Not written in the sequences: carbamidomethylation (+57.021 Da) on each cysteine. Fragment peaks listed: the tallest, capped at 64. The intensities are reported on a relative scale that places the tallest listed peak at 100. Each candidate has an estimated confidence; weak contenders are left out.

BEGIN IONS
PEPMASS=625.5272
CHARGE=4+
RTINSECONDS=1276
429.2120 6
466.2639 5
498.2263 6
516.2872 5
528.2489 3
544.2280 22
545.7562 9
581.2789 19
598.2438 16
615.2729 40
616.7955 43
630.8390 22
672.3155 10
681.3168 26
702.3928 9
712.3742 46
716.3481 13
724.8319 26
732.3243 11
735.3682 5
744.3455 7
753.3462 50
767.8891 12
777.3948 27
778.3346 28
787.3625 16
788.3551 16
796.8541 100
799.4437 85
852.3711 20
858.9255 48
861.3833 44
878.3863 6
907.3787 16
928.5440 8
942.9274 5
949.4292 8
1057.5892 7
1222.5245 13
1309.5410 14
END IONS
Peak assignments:
| m/z | ion |
|---|---|
| 429.2120 | b4 |
| 544.2280 | b5 |
| 545.7562 | y9++ |
| 581.2789 | y10++ |
| 598.2438 | b6-NH3 |
| 615.2729 | b6 |
| 616.7955 | y11++ |
| 672.3155 | y12-H2O++ |
| 681.3168 | y12++ |
| 724.8319 | y13++ |
| 744.3455 | y14-H2O++ |
| 753.3462 | y14++ |
| 778.3346 | b7 |
| 788.3551 | y15-NH3++ |
| 796.8541 | y15++ |
| 852.3711 | y16-H2O++ |
| 861.3833 | y16++ |
| 907.3787 | b8 |
| 942.9274 | y17++ |
Best match: DKANDAYESGSEAAGRFDEAMHK
Confidence: 0.99
Modifications: none | Mass error: +1.1 ppm | Share of listed intensity explained: 58% | Bond coverage: 11 of 22 | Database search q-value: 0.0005 | Neutral mass: 2498.080 Da | Order not fixed by the main ion series: D1-N4, G15-K23

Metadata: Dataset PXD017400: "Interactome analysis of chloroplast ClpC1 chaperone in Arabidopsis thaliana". Sample organism: Arabidopsis thaliana. Experimental condition: material: rosette leaf, StrepTactin affinity eluate. Protease: trypsin. Measured on Q Exactive.